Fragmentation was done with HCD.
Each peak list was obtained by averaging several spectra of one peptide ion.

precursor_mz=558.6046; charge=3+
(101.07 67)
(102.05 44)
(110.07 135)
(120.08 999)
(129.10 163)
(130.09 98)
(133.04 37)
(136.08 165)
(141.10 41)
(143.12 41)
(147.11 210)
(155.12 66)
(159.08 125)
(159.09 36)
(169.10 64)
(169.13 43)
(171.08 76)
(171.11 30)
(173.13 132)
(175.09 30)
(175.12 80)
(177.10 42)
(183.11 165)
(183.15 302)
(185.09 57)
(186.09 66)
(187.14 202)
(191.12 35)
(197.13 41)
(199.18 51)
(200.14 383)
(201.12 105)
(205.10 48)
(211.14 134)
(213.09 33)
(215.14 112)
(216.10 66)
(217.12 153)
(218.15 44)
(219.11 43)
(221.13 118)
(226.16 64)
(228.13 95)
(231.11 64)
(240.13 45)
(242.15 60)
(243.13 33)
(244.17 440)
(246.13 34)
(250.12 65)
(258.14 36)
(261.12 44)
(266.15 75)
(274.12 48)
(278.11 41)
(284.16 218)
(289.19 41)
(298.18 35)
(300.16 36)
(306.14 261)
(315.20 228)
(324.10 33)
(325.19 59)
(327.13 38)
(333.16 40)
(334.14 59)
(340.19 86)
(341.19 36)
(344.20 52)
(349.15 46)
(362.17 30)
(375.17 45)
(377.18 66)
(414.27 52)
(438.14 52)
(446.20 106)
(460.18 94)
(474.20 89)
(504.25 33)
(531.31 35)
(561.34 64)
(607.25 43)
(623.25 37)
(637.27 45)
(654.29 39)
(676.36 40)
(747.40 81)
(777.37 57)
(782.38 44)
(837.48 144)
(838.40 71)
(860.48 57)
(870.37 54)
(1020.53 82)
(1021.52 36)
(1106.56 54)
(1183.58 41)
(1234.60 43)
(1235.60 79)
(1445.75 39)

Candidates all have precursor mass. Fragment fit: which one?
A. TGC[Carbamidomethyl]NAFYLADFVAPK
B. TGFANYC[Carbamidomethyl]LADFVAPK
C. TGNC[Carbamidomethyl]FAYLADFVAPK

B, sequence TGFANYC[Carbamidomethyl]LADFVAPK.

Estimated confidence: 0.99
Annotation: imm. F 120.08, y_1-H2O 129.10, y_1-NH3 130.09, imm. C(cam) 133.04, imm. Y 136.08, y_1 147.11, b_2 159.08, y_2-H2O 226.16, y_2 244.17, y_3-NH3 298.18, internal LAD 300.16, b_3 306.14, y_3 315.20, internal FAN 333.16, internal ADF 334.14, internal ANY 349.15, internal DFV 362.17, b_4 377.18, y_4 414.27, internal NYC[Carbamidomethyl] 438.14, internal C[Carbamidomethyl]LAD 460.18, b_5-NH3 474.20, y_5 561.34, b_6-NH3 637.27, b_6 654.29, y_6 676.36, y_7 747.40, y_8 860.48, y_9 1020.53, y_9 isotope 1021.52, y_10 1183.58